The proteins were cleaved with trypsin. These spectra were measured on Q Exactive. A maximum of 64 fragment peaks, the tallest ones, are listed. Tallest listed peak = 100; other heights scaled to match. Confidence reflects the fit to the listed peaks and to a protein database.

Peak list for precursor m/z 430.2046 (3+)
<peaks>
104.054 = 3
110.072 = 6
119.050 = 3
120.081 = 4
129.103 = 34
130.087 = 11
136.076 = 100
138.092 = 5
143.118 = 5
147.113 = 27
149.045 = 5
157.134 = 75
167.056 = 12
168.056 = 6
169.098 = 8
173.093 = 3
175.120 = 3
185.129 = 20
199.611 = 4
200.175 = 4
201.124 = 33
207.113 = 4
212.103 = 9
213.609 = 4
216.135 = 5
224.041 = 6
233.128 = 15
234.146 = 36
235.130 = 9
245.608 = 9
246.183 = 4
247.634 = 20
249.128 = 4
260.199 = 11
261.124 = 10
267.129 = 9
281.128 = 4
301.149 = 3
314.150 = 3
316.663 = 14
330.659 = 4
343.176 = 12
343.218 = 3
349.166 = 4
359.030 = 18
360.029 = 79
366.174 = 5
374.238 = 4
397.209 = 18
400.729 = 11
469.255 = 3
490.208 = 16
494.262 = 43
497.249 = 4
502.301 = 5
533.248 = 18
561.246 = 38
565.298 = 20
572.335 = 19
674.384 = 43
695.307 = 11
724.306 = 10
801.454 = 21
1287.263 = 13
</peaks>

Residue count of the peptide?
11 residues.

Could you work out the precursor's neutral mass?
1287.592 Da; that is (m/z − 1.00728) times 3.

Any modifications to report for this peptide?
Yes, specifically oxidation on M4.

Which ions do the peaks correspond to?
147.113 -> y1 +K; 234.146 -> y2 +S; 397.209 -> y3 +Y; 494.262 -> y4 +P; 247.634 -> y4^2+; 565.298 -> y5 +A; 343.176 -> b3 +ARD; 490.208 -> b4 +M[Oxidation]; 245.608 -> b4^2+; 561.246 -> b5 +A; 281.128 -> b5^2+; 724.306 -> b6 +Y; 129.103 -> y1-H2O; 130.087 -> y1-NH3; 216.135 -> y2-H2O; 497.249 -> b5-CH4SO; 533.248 -> a5; 104.054 -> imm M; 136.076 -> imm Y

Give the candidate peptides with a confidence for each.
1. ARDM[Oxidation]AYAPYSK (99%)

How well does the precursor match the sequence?
Using the theoretical m/z of 430.2045, one obtains an error of +0.2 ppm.

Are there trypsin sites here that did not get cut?
1, C-terminal to R2.

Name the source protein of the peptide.
Cytidine deaminase (cdd, P19079), residues 13 to 23 (shared; other genes: 1).